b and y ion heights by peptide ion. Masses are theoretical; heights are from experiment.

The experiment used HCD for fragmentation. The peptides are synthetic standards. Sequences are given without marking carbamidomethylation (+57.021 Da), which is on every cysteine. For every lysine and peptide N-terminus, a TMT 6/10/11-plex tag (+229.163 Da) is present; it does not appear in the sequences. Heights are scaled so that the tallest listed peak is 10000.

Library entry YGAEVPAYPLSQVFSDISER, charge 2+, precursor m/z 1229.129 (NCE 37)
<pre>
mz=1708.854 int=800 = y15
mz=1540.764 int=100 = y13
mz=1377.701 int=900 = y12
mz=1290.693 int=100 = b10
mz=1167.564 int=300 = y10
mz=1080.556 int=900 = b8
mz=952.473 int=200 = y8
mz=917.493 int=1100 = b7
mz=853.405 int=500 = y7
mz=846.456 int=400 = b6
mz=749.403 int=4600 = b5
mz=706.337 int=200 = y6
mz=650.335 int=10000 = b4
mz=619.305 int=300 = y5
mz=521.292 int=2000 = b3
mz=504.278 int=3201 = y4
mz=450.255 int=1100 = b2
mz=393.234 int=1500 = b1
mz=391.194 int=500 = y3
mz=304.162 int=200 = y2
mz=175.119 int=1100 = y1
</pre>

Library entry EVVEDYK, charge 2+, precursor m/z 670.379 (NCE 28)
<pre>
mz=981.545 int=1400 = y6
mz=964.482 int=500 = b6
mz=882.477 int=1899 = y5
mz=801.419 int=7900 = b5
mz=783.409 int=1801 = y4
mz=686.392 int=1400 = b4
mz=654.366 int=1300 = y3
mz=557.350 int=1801 = b3
mz=539.339 int=10000 = y2
mz=458.281 int=2600 = b2
mz=376.276 int=1000 = y1
mz=359.213 int=2900 = b1
</pre>

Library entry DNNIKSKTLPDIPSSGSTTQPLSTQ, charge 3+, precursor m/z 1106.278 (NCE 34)
<pre>
mz=1914.126 int=200 = b11
mz=1702.047 int=300 = b9
mz=1588.963 int=100 = b8
mz=1487.915 int=100 = b7
mz=1386.771 int=600 = b20++
mz=1372.776 int=300 = y22++
mz=1322.742 int=300 = b19++
mz=1272.218 int=100 = b18++
mz=1221.694 int=300 = b17++
mz=1178.178 int=300 = b16++
mz=1149.667 int=200 = b15++
mz=1130.657 int=100 = b6
mz=1106.532 int=1100 = y11
mz=1062.635 int=100 = b13++
mz=1043.625 int=400 = b5
mz=1014.109 int=3000 = b12++
mz=957.567 int=10000 = b11++
mz=900.053 int=200 = b10++
mz=851.527 int=3201 = b9++
mz=794.985 int=1700 = b8++
mz=744.461 int=900 = b7++
mz=686.367 int=400 = b4
mz=573.283 int=600 = b3
mz=545.293 int=4399 = y5
mz=522.316 int=200 = b5++
mz=459.240 int=200 = b2
mz=448.240 int=200 = y4
mz=345.197 int=1300 = b1
mz=335.156 int=900 = y3
mz=248.124 int=1801 = y2
mz=147.076 int=3201 = y1
</pre>

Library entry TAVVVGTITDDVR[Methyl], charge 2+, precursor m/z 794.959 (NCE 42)
<pre>
mz=1258.700 int=100 = y12
mz=1187.663 int=100 = y11
mz=1088.595 int=200 = y10
mz=989.526 int=200 = y9
mz=890.458 int=300 = y8
mz=857.529 int=300 = b7
mz=756.482 int=400 = b6
mz=699.460 int=600 = b5
mz=600.392 int=2300 = b4
mz=501.323 int=3601 = b3
mz=403.230 int=1200 = y3
mz=402.255 int=3799 = b2
mz=331.218 int=2100 = b1
mz=288.203 int=10000 = y2
mz=189.135 int=3000 = y1
</pre>

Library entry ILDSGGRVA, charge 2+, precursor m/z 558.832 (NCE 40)
<pre>
mz=774.410 int=1400 = y8
mz=772.440 int=700 = b6
mz=715.419 int=500 = b5
mz=661.326 int=2100 = y7
mz=658.397 int=1000 = b4
mz=571.365 int=4600 = b3
mz=546.299 int=10000 = y6
mz=514.309 int=200 = b8++
mz=464.774 int=2300 = b7++
mz=459.267 int=400 = y5
mz=456.338 int=1700 = b2
mz=402.246 int=100 = y4
mz=345.224 int=200 = y3
mz=343.254 int=3401 = b1
mz=189.123 int=500 = y2
</pre>

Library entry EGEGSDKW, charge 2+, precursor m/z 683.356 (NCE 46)
<pre>
mz=1007.500 int=2000 = y7
mz=950.478 int=800 = y6
mz=804.357 int=10000 = b6
mz=764.414 int=800 = y4
mz=689.330 int=1899 = b5
mz=677.382 int=800 = y3
mz=602.298 int=2700 = b4
mz=562.355 int=7100 = y2
mz=545.277 int=4500 = b3
mz=416.234 int=3401 = b2
mz=359.213 int=7598 = b1
mz=205.097 int=600 = y1
</pre>

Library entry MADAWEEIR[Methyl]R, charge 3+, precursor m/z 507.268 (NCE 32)
<pre>
mz=1175.560 int=100 = b8
mz=1062.476 int=800 = b7
mz=933.434 int=800 = b6
mz=804.391 int=1500 = b5
mz=716.405 int=400 = y5
mz=673.342 int=2200 = b9++
mz=618.312 int=4900 = b4
mz=587.362 int=600 = y4
mz=580.296 int=700 = y9++
mz=547.275 int=7002 = b3
mz=544.778 int=400 = y8++
mz=487.264 int=10000 = y7++
mz=458.320 int=400 = y3
mz=451.746 int=600 = y6++
mz=432.248 int=500 = b2
mz=361.211 int=500 = b1
mz=358.706 int=500 = y5++
mz=345.236 int=300 = y2
mz=294.185 int=2500 = y4++
mz=229.664 int=3101 = y3++
mz=175.119 int=3601 = y1
mz=173.121 int=100 = y2++
</pre>

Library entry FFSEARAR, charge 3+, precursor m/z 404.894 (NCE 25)
<pre>
mz=740.382 int=3401 = b4
mz=611.339 int=800 = b3
mz=524.307 int=900 = b2
mz=519.782 int=300 = b7++
mz=484.264 int=400 = b6++
mz=418.722 int=300 = y7++
mz=377.239 int=700 = b1
mz=246.156 int=400 = y2
mz=237.151 int=10000 = y4++
mz=175.119 int=500 = y1
</pre>

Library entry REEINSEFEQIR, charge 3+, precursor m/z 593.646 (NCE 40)
<pre>
mz=1393.659 int=200 = y11
mz=1363.669 int=300 = b9
mz=1264.617 int=200 = y10
mz=1234.627 int=200 = b8
mz=1135.574 int=600 = y9
mz=1087.558 int=1100 = b7
mz=1022.490 int=1600 = y8
mz=958.516 int=200 = b6
mz=908.447 int=2500 = y7
mz=871.484 int=700 = b5
mz=821.415 int=1600 = y6
mz=802.910 int=500 = b11++
mz=757.441 int=500 = b4
mz=746.367 int=800 = b10++
mz=692.373 int=6001 = y5
mz=682.338 int=2600 = b9++
mz=644.357 int=1500 = b3
mz=617.817 int=2500 = b8++
mz=545.304 int=4600 = y4
mz=544.283 int=7100 = b7++
mz=515.314 int=400 = b2
mz=479.761 int=2100 = b6++
mz=436.245 int=3301 = b5++
mz=416.262 int=4299 = y3
mz=386.271 int=600 = b1
mz=379.224 int=800 = b4++
mz=346.690 int=100 = y5++
mz=322.682 int=10000 = b3++
mz=288.203 int=1700 = y2
mz=258.161 int=2400 = b2++
mz=193.639 int=2000 = b1++
mz=175.119 int=9902 = y1
</pre>

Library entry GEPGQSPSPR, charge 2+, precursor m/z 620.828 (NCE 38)
<pre>
mz=969.484 int=2500 = b8
mz=825.421 int=10000 = y8
mz=785.399 int=4167 = b6
mz=698.367 int=2500 = b5
mz=456.257 int=1666 = y4
mz=416.234 int=9165 = b2
mz=287.192 int=1666 = b1
mz=272.172 int=1666 = y2
mz=175.119 int=1666 = y1
</pre>

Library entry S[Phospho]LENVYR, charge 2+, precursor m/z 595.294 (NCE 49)
<pre>
mz=793.420 int=300 = y6
mz=753.338 int=400 = b4
mz=680.336 int=500 = y5
mz=639.295 int=400 = b3
mz=551.294 int=1801 = y4
mz=437.251 int=800 = y3
mz=397.169 int=1000 = b1
mz=338.182 int=1801 = y2
mz=175.119 int=10000 = y1
</pre>